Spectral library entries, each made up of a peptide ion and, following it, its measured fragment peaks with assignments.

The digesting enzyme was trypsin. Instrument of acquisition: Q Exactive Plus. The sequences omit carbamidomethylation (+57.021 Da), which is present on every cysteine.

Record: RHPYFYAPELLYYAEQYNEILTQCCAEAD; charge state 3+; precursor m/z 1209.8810
294.167 9 b2
340.186 10 internal-PEL
392.106 6 internal-CCA
521.148 10 internal-CCAE
701.351 7 b5
725.224 8 y6
788.421 11
853.281 6 y7
864.416 22 b6
907.458 11 a7
935.453 89 b7
954.328 11 y8
1067.413 9 y9
1161.549 85 b9
1216.064 6 b19-17^2
1246.634 8 a10
1274.631 100 b10
1359.728 9 a11
1387.714 100 b11
1388.183 8 b22^2
1522.771 7
1550.776 74 b12
1632.854 12
1713.845 25 b13
1784.883 27 b14
1913.931 33 b15
2041.994 20 b16
2205.045 20 b17
2319.088 9 b18
2421.152 11
2448.127 52 b19
2533.213 6 a20
2561.215 55 b20
2563.247 7
2674.297 58 b21
2885.399 15 b23-18
2903.417 27 b23
3264.674 14
3294.511 15 b26
3423.547 9 b27
Estimated confidence: 99%